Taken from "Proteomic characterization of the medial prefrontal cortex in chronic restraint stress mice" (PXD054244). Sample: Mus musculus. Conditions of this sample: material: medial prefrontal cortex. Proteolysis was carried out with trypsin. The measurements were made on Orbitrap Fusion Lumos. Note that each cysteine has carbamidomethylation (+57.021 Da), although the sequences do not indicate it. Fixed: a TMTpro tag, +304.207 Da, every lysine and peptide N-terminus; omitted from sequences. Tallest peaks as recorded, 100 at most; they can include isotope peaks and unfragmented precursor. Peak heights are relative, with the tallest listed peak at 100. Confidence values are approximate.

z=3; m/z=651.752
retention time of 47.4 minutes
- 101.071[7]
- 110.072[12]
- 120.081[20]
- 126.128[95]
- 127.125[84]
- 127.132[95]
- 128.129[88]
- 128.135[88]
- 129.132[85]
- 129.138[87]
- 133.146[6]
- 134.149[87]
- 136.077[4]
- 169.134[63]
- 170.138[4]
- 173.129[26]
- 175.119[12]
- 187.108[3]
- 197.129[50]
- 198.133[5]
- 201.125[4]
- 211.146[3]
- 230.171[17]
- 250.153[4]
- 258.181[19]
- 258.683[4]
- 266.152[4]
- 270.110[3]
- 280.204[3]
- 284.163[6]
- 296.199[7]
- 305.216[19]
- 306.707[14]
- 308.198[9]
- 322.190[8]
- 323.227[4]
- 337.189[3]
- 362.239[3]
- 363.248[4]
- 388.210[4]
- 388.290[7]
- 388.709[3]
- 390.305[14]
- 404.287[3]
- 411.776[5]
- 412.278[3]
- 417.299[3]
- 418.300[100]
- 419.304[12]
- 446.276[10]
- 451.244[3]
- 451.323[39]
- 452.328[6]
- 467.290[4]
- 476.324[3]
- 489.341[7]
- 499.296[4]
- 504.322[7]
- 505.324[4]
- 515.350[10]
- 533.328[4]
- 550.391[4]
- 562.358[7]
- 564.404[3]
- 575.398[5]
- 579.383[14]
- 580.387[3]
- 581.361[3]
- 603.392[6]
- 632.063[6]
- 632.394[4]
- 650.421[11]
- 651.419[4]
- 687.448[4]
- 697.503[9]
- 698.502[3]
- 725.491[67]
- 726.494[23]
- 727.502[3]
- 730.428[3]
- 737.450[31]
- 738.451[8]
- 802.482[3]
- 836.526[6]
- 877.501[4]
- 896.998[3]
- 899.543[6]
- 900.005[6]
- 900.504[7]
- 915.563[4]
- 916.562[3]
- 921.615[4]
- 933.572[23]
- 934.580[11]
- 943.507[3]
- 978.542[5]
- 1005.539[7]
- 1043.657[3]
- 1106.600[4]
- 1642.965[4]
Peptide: LPPIPVVPVSAQK
Match confidence: 0.99
Modified residues: only the fixed ones | Monoisotopic mass: 1952.2320 Da | Share of listed intensity explained: 72% | Cleavages seen: 9 of 12 | Protein match: Mitochondrial import receptor subunit TOM34 (Tomm34, Q9CYG7) | Protein positions: 144-156 | Organism: Mus musculus
Assigned peaks:
Q immonium 101.071
reporter ion 126.128
reporter ion 127.125
reporter ion 127.132
reporter ion 128.129
reporter ion 128.135
reporter ion 129.132
reporter ion 129.138
reporter ion 133.146
reporter ion 134.149
PVS-H2O internal 266.152
PVS internal 284.163
PVV internal 296.199
tag ion 305.216
PPI internal 308.198
a(1) 390.305
b(1) 418.300
b(1) isotope 419.304
y(1) 451.323
y(1) isotope 452.328
y(6)++ 467.290
PPIPV internal 504.322
PPIPV internal isotope 505.324
b(2) 515.350
y(2)-NH3 562.358
y(2) 579.383
y(2) isotope 580.387
PPIPVV internal 603.392
b(4) 725.491
b(4) isotope 726.494
b(4) 2nd isotope 727.502
y(4) 737.450
y(4) isotope 738.451
y(5) 836.526
y(6)-H2O 915.563
y(6)-H2O isotope 916.562
b(6) 921.615
y(6) 933.572
y(6) isotope 934.580